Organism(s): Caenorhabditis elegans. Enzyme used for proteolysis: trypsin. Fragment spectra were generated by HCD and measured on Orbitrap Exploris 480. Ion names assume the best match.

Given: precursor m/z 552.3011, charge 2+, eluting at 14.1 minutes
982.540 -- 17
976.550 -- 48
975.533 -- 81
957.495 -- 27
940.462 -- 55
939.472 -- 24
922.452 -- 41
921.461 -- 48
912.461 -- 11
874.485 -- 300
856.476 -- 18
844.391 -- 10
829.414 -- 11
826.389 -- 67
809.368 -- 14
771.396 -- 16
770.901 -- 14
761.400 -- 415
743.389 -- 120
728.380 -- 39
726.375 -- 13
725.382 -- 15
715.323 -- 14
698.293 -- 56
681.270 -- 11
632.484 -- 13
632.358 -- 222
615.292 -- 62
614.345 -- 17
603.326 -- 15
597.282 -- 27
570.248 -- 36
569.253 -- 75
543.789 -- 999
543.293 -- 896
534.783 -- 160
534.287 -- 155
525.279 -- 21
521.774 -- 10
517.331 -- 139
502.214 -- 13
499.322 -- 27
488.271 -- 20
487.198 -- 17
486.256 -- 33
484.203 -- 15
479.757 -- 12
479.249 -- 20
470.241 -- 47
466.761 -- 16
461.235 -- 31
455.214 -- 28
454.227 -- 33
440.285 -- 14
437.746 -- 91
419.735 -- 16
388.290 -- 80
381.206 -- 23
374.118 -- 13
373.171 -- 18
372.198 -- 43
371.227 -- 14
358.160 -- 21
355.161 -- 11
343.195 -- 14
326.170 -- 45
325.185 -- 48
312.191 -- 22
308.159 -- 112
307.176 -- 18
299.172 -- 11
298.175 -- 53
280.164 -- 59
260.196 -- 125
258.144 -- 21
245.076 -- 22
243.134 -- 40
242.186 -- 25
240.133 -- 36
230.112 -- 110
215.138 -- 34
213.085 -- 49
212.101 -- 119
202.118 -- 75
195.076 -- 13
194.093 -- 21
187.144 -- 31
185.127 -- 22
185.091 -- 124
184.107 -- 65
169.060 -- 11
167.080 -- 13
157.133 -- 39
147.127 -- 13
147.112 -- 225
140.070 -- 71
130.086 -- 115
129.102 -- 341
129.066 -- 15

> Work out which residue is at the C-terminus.
Lysine, symbol K.

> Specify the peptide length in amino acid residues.
Number of residues: 9.

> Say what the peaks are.
| m/z | ion |
|---|---|
| 129.102 | y1-H2O |
| 130.086 | y1-NH3 |
| 147.112 | y1 |
| 187.144 | internal TI-CO |
| 202.118 | a2 |
| 212.101 | b2-H2O |
| 213.085 | b2-NH3 |
| 215.138 | internal TI |
| 230.112 | b2 |
| 240.133 | internal EK-H2O |
| 242.186 | y2-H2O |
| 243.134 | internal IE |
| 245.076 | internal ED |
| 258.144 | internal EK |
| 260.196 | y2 |
| 325.185 | b3-H2O |
| 326.170 | b3-NH3 |
| 343.195 | b3 |
| 355.161 | internal DEK-H2O |
| 358.160 | internal IED |
| 371.227 | internal EKL |
| 372.198 | y6-H2O++ |
| 373.171 | internal DEK |
| 374.118 | internal EDE |
| 381.206 | y6++ |
| 388.290 | y3 |
| 437.746 | y7++ |
| 454.227 | b4-H2O |
| 455.214 | b4-NH3 |
| 470.241 | b8-H2O++ |
| 479.249 | b8++ |
| 479.757 | y8-NH3++ |
| 486.256 | internal DEKL |
| 487.198 | internal IEDE |
| 488.271 | y8++ |
| 499.322 | y4-H2O |
| 502.214 | internal EDEK |
| 517.331 | y4 |
| 543.293 | parent-H2O++ |
| 543.789 | parent-NH3++ |
| 569.253 | b5-H2O |
| 614.345 | y5-H2O |
| 632.358 | y5 |
| 698.293 | b6-H2O |
| 743.389 | y6-H2O |
| 761.400 | y6 |
| 826.389 | b7-H2O |
| 856.476 | y7-H2O |
| 874.485 | y7 |
| 939.472 | b8-H2O |
| 940.462 | b8-NH3 |
| 975.533 | y8 |

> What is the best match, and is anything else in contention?
  QTIEDEKLK - 99%

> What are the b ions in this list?
b2, b3 and b8.

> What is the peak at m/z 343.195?
The peak at m/z 343.195 comes from b3, that is, the first 3 residues (QTI), charge 1+.

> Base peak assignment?
The peak at m/z 543.789 is the ion parent-NH3++, which here means the whole peptide after loss of ammonia.

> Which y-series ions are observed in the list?
y1, y2, y3, y4, y5, y6, y7 and y8.